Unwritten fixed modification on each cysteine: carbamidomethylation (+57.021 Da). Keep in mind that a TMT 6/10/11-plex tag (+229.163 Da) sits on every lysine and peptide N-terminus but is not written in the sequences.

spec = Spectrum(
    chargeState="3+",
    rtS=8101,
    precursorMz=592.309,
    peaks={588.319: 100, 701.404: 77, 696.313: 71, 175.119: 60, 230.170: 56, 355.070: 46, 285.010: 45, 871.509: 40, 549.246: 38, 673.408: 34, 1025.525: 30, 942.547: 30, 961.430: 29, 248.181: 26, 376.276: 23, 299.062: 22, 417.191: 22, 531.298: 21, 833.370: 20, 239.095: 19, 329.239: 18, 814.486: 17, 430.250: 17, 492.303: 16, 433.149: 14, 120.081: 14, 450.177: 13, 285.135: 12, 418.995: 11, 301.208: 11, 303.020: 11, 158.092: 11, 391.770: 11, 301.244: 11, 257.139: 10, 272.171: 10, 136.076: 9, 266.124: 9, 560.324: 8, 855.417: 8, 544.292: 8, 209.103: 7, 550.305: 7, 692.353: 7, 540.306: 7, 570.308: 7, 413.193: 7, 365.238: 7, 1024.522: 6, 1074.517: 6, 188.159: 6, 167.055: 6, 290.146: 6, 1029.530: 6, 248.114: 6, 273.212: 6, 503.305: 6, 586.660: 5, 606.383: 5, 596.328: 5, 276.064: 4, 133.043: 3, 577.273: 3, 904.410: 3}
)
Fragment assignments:
175.12,y1
290.15,y2
450.18,y3
549.25,y4
696.31,y5
833.37,y6
417.19,y6 2+
904.41,y7
961.43,y8
1074.52,y9
301.21,b1
430.25,b2
531.30,b3
588.32,b4
701.40,b5
814.49,b6
871.51,b7
942.55,b8
540.31,b9 2+
158.09,y1-NH3
433.15,y3-NH3
266.12,y4-H2O 2+
570.31,b4-H2O
273.21,a1
503.31,a3
560.32,a4
673.41,a5
209.10,AH internal
257.14,HF-CO internal
276.06,CD internal
285.14,HF internal
413.19,GAHF internal
120.08,immonium F
133.04,immonium C(cam)
230.17,whole tag
Sequence: AETGLLGAHFVCDR
How sure: 99%
Chemical formula: C74[13C]4H124N21[15N]O23S
Calculated monoisotopic mass: 1773.9035 Da
Intensity explained: 67%
Bond coverage: 13 of 13
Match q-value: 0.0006
Protein match: Cytochrome b-c1 complex subunit 1, mitochondrial (UQCRC1, P31930)
Taxon: Homo sapiens
Cleavage: one end was not made by the enzyme

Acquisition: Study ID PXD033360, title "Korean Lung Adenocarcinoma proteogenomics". Sample from Homo sapiens. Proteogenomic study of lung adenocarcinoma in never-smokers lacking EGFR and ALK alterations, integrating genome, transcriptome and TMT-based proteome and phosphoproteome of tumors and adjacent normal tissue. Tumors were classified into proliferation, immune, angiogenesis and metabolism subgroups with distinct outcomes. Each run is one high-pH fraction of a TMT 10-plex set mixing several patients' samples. The digest was prepared with trypsin. Run on Q Exactive, fragmented with HCD.